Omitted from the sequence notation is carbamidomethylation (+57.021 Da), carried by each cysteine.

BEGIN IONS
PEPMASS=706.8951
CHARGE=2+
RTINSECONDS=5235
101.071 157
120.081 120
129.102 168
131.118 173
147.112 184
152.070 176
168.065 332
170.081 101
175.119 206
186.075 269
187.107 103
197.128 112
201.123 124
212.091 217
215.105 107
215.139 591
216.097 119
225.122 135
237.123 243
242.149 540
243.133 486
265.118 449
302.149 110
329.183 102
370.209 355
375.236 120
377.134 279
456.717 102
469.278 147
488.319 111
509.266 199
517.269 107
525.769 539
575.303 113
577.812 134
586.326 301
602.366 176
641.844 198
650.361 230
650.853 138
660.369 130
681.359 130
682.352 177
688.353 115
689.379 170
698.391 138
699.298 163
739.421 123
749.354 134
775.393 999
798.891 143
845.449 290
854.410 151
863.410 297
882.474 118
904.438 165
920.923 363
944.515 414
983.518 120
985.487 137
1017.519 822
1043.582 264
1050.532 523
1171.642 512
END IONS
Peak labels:
101.071: immonium Q
129.102: y1-18
147.112: y1
225.122: b2-17
242.149: b2
370.209: b3
469.278: b4
577.812: y10-17^2
586.326: y10^2
602.366: y5
641.844: y11-17^2
650.361: y11^2
698.391: prec-17^2
845.449: y7
944.515: y8
1043.582: y9
1171.642: y10
Peptide candidates:
- IQQVVNELRGEK - 0.99
Modified residues: none; Elemental formula: C60H105N19O20; Error: -1.9 ppm; Share of listed intensity explained: 29%; Bond coverage: 7 of 11; Residues whose order the peaks leave open: N6-E7, L8-E11

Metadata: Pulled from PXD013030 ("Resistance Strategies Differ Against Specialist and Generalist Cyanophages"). Sample conditions: organism: Synechococcus; treatment: cyanophage infection. The protein sample was treated with trypsin for digestion. Instrument: Q Exactive; fragmentation: HCD.